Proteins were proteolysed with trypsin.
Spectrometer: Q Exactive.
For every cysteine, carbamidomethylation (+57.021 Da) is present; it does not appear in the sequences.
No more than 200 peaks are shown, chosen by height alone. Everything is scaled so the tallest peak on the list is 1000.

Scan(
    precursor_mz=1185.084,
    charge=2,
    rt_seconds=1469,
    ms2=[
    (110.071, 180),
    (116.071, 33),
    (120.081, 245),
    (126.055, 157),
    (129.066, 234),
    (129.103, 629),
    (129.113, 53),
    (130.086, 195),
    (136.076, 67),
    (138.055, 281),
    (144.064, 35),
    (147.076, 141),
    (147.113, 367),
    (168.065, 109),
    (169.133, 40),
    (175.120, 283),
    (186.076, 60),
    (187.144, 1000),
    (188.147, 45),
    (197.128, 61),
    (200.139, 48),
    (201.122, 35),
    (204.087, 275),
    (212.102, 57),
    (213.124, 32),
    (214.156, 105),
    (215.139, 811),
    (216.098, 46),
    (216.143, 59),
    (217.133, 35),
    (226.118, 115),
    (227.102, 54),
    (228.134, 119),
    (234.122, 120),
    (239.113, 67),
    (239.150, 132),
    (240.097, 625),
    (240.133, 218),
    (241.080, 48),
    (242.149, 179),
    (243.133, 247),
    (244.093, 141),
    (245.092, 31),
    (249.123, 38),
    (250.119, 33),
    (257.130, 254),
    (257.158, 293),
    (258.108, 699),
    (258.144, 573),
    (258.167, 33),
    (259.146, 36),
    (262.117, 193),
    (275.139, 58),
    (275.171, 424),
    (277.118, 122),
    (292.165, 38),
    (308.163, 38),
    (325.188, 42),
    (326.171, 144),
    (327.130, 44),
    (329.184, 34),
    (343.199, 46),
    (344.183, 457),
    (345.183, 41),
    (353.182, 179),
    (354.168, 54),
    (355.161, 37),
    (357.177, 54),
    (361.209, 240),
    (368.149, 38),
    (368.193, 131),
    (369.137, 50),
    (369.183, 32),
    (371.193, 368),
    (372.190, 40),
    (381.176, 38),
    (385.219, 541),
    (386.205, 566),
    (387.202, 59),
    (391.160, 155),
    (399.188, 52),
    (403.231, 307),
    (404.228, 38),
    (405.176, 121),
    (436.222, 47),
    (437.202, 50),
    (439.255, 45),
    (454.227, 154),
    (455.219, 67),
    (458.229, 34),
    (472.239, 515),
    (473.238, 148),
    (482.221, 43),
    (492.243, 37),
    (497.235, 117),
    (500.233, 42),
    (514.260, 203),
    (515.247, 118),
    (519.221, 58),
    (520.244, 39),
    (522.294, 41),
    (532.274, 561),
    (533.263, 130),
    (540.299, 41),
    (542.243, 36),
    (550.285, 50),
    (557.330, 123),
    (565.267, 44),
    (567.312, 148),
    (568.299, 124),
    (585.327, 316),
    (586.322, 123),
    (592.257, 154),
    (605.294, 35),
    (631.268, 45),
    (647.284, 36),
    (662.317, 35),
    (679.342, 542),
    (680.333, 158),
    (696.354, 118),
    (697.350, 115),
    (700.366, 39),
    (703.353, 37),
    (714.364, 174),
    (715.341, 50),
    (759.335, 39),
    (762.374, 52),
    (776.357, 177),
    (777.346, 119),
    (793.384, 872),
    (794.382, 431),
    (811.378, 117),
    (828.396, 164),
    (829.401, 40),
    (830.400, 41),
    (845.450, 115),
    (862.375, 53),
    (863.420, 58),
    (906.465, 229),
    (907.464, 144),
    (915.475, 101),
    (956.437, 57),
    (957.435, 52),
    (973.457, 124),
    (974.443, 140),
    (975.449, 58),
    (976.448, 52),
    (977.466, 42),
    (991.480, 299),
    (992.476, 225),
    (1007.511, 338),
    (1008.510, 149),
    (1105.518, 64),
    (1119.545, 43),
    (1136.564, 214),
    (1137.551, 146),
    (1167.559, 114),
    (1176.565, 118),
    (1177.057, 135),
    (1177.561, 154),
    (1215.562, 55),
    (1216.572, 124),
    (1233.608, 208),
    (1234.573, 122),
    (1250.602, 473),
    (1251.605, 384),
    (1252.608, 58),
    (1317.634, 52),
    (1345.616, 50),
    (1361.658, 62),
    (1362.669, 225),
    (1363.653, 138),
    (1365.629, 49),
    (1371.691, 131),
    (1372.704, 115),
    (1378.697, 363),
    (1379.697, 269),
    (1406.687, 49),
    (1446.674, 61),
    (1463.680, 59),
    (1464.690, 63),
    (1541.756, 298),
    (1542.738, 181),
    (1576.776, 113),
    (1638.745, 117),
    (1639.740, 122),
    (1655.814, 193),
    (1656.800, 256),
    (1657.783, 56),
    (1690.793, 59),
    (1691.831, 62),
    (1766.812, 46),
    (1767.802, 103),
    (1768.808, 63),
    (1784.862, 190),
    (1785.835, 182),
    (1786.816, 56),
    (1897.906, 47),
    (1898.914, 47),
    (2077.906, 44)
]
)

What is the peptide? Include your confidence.
TLEQLENYKNETINFEQQK [99%]

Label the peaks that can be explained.
y1: 147.11
y2: 275.17
y3: 403.23
y4: 532.27
y5: 679.34
y6: 793.38
y7: 906.47
y8: 1007.51
y9: 1136.56
y10: 1250.60
y11: 1378.70
y12: 1541.76
y13: 1655.81
y14: 1784.86
y15: 1897.91
b2: 215.14
b3: 344.18
b4: 472.24
b5: 585.33
b6: 714.36
b7: 828.40
b8: 991.48
b10: 1233.61
b11: 1362.67
b12: 1463.68
b13: 1576.78
y1-H2O: 129.10
y1-NH3: 130.09
y2-NH3: 258.14
y3-H2O: 385.22
y3-NH3: 386.21
y4-H2O: 514.26
y4-NH3: 515.25
y5-NH3: 662.32
y6-NH3: 776.36
y9-NH3: 1119.55
y11-NH3: 1361.66
y12-H2O(2+): 762.37
y13-NH3: 1638.75
y14-H2O: 1766.81
y14-NH3: 1767.80
b2-H2O: 197.13
b3-H2O: 326.17
b4-H2O: 454.23
b4-NH3: 455.22
b5-H2O: 567.31
b5-NH3: 568.30
b6-H2O: 696.35
b7-NH3: 811.38
b8-H2O: 973.46
b8-NH3: 974.44
b10-NH3: 1216.57
b11-NH3: 1345.62
b12-NH3: 1446.67
a2: 187.14
a5: 557.33
prec-NH3(2+): 1176.57
int. IN-CO: 200.14
int. QL-CO: 214.16
int. EN-CO: 216.10
int. IN: 228.13
int. NF-CO: 234.12
int. EQ-H2O: 240.10
int. QL: 242.15
int. LE: 243.13
int. EN: 244.09
int. FE-CO: 249.12
int. EQ: 258.11
int. NF: 262.12
int. FE: 277.12
int. YK: 292.17
int. TIN: 329.18
int. LEQ-H2O: 353.18
int. LEN: 357.18
int. LEQ: 371.19
int. KNE: 372.19
int. NFE: 391.16
int. FEQ: 405.18
int. KNET: 473.24
int. EQLE: 500.23
int. NFEQ: 519.22
int. LENY: 520.24
F immonium: 120.08
Y immonium: 136.08
a2 13C: 188.15
b2 13C: 216.14
y2-NH3 13C: 259.15
b3 13C: 345.18
y6 13C: 794.38
b7 13C: 829.40
b7 13C2: 830.40
y7 13C: 907.46
b8-NH3 13C: 975.45
b8-NH3 13C2: 976.45
b8 13C: 992.48
y8 13C: 1008.51
y10 13C: 1251.61
y10 13C2: 1252.61
y11 13C: 1379.70
b12 13C: 1464.69
y13-NH3 13C: 1639.74
y14-NH3 13C: 1768.81
y15 13C: 1898.91

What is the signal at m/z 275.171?
At m/z 275.171 the ion is y2, which denotes the last 2 residues (QK), charge 1+.

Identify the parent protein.
ATP synthase subunit b, chloroplastic (atpF, A0A0G2QXI7), residues 117 to 135.

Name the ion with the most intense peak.
The peak at m/z 187.144 is a2: the first 2 residues (TL), charge 1+, minus CO.